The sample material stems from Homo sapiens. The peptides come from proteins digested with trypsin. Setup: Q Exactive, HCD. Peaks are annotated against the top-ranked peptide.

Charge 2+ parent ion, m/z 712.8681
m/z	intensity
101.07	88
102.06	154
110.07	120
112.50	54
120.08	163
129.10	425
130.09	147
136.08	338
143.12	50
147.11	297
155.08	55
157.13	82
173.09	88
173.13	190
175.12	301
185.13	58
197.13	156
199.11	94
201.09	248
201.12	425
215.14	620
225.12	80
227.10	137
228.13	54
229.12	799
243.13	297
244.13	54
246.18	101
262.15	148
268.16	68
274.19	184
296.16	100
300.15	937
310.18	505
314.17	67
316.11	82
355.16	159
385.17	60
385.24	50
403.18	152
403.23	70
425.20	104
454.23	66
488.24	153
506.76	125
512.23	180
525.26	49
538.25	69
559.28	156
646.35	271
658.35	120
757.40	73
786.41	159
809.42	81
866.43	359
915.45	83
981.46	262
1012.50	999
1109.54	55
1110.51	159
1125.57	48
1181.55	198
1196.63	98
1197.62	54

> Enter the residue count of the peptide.
It has 13 residues.

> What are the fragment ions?
y1 175.12
y2 262.15
y4 488.24
y5 559.28
y6 658.35
y7 786.41
y8 915.45
y9 1012.50
y9 2+ 506.76
y11 1196.63
b2 229.12
b3 300.15
a2 201.12
internal VAP 268.16
internal PEQ 355.16
internal APES 385.17
internal PEQV 454.23
internal PEQVA 525.26
immonium Q 101.07
immonium E 102.06

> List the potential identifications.
1. VEALPEQVAPESR - fairly high, 90%
Probably co-isolated: ELAEDGYSGVEVR/2 at m/z 712.34, with b2 243.13, y2 274.19, b3 314.17, y3 403.23, y6 646.35, y7 809.42, y8 866.43, y9 981.46, y10 1110.51